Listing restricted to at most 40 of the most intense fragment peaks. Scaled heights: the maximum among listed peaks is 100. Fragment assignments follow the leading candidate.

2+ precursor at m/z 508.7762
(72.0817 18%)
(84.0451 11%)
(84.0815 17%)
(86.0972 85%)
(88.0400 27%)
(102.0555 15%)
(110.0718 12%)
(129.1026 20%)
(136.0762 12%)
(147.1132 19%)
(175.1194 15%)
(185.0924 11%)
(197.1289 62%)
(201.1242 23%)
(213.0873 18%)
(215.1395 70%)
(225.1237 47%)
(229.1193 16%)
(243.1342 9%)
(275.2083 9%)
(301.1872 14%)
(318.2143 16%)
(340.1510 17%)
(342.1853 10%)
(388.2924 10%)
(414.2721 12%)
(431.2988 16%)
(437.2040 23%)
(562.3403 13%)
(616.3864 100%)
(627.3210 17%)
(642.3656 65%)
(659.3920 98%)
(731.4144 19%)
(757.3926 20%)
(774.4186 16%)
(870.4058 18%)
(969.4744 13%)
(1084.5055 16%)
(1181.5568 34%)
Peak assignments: 147.1132 -> y1, 318.2143 -> y2, 431.2988 -> y3, 562.3403 -> y4, 659.3920 -> y5, 774.4186 -> y6, 243.1342 -> b2, 129.1026 -> y1-H2O, 301.1872 -> y2-NH3, 414.2721 -> y3-NH3, 642.3656 -> y5-NH3, 757.3926 -> y6-NH3, 225.1237 -> b2-H2O, 340.1510 -> b3-H2O, 437.2040 -> b4-H2O, 102.0555 -> a1, 215.1395 -> a2, 185.0924 -> DP-CO internal, 201.1242 -> LD-CO internal, 213.0873 -> DP internal, 229.1193 -> LD internal, 342.1853 -> PML internal, 84.0451 -> imm E-H2O, 84.0815 -> imm K-NH3, 86.0972 -> imm L/I, 88.0400 -> imm D
Best match: ELDPMLK(carb)K
Assignment confidence: fairly confident
Calculated monoisotopic mass: 1015.5372 Da
Error: +0.6 ppm
Bonds covered: 6 of 7
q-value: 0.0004
Precursor neutral mass: 1015.538 Da
Order not fixed by the main ion series: E1-L2

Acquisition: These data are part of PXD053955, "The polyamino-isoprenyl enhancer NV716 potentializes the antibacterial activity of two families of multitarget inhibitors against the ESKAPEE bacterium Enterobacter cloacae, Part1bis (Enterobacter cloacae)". The sample was taken from Enterobacter cloacae. Proteins were digested with trypsin. These spectra were measured on Q Exactive Plus. Fragments with a clear isotope pattern were recalculated as singly charged ions.